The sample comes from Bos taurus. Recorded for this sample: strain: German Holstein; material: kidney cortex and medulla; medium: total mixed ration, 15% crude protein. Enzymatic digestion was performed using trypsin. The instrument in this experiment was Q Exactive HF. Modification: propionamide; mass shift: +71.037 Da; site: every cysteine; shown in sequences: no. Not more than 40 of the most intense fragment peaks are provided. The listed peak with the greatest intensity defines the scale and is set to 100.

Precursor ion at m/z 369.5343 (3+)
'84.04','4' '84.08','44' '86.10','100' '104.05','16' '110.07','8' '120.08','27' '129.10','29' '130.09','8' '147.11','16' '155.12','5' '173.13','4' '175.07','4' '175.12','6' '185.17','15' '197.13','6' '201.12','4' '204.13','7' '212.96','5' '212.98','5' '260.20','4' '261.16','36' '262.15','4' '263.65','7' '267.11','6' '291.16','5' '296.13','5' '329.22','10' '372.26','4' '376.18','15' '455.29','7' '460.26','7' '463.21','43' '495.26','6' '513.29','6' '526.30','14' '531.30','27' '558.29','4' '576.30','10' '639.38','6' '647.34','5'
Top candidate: KSIMALSDGGK (prob. 0.99)
Elemental formula: C46H83N13O16S; Monoisotopic mass: 1105.5801 Da; Precursor error: +0.8 ppm; Intensity explained: 72%; Protein match: Calbindin (CALB1, P04467); Location: 236-246; Protein's organism: Bos taurus; Observed mass: 1105.581 Da; Order taken from the database: K1-I3
Identified fragments:
84.08,imm(K-NH3)
86.10,imm(L/I)
104.05,imm(M)
129.10,y1-H2O
130.09,y1-NH3
147.11,y1
173.13,internal-SI-CO
201.12,internal-SI
204.13,y2
261.16,y3
329.22,b3
376.18,y4
460.26,b4
463.21,y5
513.29,b5-H2O
531.30,b5
558.29,y6-H2O
576.30,y6
647.34,y7